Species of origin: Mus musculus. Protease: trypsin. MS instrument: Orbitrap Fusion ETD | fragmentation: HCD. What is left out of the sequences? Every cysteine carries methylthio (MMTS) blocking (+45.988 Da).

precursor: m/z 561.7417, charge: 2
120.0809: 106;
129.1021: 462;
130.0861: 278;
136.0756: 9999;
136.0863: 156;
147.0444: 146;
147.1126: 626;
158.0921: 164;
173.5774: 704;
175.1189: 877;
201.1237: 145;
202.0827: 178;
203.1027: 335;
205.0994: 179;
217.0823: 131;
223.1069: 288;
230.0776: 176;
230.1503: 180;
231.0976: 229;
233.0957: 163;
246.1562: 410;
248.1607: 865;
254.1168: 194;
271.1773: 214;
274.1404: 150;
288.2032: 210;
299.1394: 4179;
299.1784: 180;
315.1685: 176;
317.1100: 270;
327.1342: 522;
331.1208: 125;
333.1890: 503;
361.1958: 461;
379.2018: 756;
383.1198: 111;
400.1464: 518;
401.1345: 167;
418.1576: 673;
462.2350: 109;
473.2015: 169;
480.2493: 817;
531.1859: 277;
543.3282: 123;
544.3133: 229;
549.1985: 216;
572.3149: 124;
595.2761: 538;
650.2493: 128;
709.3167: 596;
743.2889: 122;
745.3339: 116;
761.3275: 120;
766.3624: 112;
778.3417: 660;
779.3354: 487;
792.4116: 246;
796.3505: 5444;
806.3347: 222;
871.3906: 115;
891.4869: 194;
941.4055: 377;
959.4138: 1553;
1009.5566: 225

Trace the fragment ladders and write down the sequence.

The neutral mass calculated from the precursor m/z 561.7417 and charge 2+ is 1121.469 Da.

Beginning at water plus a proton (19.018), read the y ions from the C-terminus:
y1 147.1126: +128.0948 = K
y2 248.1607: +101.0481 = T
y3 379.2018: +131.0411 = M
y4 480.2493: +101.0475 = T
y5 595.2761: +115.0268 = D
y6 709.3167: +114.0406 = N
y7 796.3505: +87.0338 = S
y8 959.4138: +163.0633 = Y
Subtracting the last y ion from MH+: 163.06 = Y

Peptide matched to the spectrum: YYSNDTMTK, computed mass 1121.470 Da.

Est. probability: 0.99
Peak assignments: {"immonium Y": 136.0756, "y7": 796.3505, "a2": 299.1394, "y8": 959.4138, "y2": 248.1607, "y4": 480.2493, "y3": 379.2018, "internal SNDT": 418.1576, "y7-H2O": 778.3417, "y1": 147.1126, "y6": 709.3167, "y5": 595.2761, "b2": 327.1342, "y1-H2O": 129.1021, "y8-H2O": 941.4055, "y1-NH3": 130.0861, "internal SND": 317.1100, "y2-H2O": 230.1503, "internal TM-CO": 205.0994, "internal SN": 202.0827, "internal ND": 230.0776, "internal TM": 233.0957, "internal DT": 217.0823, "y4-H2O": 462.2350}